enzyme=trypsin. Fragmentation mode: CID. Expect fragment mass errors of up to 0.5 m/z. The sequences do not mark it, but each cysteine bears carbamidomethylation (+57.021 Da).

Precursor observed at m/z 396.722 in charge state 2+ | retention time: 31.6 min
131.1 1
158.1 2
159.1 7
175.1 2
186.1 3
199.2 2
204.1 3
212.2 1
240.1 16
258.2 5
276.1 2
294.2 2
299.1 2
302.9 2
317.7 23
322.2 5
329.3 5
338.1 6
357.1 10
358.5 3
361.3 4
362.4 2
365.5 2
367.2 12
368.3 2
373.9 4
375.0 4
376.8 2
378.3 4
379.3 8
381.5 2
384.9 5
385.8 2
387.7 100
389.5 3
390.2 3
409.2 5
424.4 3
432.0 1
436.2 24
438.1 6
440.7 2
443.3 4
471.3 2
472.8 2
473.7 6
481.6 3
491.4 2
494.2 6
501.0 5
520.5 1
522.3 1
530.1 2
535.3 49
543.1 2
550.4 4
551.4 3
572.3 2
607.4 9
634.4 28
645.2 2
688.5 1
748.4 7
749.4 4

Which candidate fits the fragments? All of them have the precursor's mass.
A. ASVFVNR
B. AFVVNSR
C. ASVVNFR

Answer: C
Matching the b and y ions to the spectrum gives 7 for A, 2 for B and 11 for C.

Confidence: 0.99
Explained peaks: 387.7: prec-H2O 2+, 535.3: y4, 634.4: y5, 436.2: y3, 317.7: y5 2+, 240.1: b3-H2O, 357.1: b4, 159.1: b2, 329.3: a4, 322.2: y2, 258.2: b3, 158.1: y1-NH3, 471.3: b5